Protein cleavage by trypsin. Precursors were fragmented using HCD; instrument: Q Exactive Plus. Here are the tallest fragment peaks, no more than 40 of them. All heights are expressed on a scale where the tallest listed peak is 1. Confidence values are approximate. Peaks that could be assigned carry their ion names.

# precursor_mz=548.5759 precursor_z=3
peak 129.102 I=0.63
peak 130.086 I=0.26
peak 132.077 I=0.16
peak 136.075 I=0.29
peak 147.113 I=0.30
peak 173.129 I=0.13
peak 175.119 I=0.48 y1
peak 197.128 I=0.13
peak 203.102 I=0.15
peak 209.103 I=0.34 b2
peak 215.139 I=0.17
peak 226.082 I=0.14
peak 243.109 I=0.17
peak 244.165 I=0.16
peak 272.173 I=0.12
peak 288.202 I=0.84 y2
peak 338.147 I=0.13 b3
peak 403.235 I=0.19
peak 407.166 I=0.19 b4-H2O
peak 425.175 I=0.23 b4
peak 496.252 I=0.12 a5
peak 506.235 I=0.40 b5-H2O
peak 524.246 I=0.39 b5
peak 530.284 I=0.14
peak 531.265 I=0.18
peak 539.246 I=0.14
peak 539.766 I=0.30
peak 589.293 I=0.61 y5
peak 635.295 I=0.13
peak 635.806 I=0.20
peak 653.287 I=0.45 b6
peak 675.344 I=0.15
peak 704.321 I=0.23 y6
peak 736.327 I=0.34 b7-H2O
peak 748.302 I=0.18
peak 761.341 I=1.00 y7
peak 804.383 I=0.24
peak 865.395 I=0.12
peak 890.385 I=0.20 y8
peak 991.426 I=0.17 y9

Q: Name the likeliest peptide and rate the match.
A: HAESVETEGDGEDLR
Estimated probability: 99%

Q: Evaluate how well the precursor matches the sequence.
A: The expected m/z is 548.5763, making the error -0.7 ppm.

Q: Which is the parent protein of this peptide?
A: RWD domain-containing protein 2A (Rwdd2a, Q9D9S3), residues 223 to 237.